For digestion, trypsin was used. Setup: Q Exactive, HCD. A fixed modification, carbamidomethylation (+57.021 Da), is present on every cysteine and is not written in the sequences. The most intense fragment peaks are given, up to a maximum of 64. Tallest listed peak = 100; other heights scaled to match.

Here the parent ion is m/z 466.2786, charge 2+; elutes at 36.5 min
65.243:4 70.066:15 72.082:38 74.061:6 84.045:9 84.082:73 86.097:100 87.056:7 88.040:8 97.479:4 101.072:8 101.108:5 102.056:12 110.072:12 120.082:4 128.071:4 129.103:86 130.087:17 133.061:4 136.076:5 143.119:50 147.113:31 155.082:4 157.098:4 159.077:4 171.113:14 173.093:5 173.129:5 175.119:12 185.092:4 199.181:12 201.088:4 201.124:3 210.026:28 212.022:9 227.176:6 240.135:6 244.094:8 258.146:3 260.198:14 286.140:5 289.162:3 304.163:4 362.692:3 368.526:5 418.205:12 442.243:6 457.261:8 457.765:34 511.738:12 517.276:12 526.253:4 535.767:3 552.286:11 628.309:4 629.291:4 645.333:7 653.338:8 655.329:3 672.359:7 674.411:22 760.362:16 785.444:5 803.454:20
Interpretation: KELDSVLK (prob. 25%) / KEVSDLIK (prob. 20%) / KEAETLLK (prob. 15%)
Another sequence also explains some of the peaks.
Measured neutral mass: 930.543 Da
Matched peaks, taking the likeliest candidate: immonium V 72.08 | immonium E-H2O 84.05 | immonium K-NH3 84.08 | immonium L/I 86.10 | immonium D 88.04 | a1 101.11 | immonium E 102.06 | y1-H2O 129.10 | y1-NH3 130.09 | y1 147.11 | b2-H2O 240.14 | b2 258.15 | y2 260.20 | prec-NH3^2+ 457.77 | b6-NH3 655.33 | b6 672.36 | y6 674.41 | b7 785.44 | y7 803.45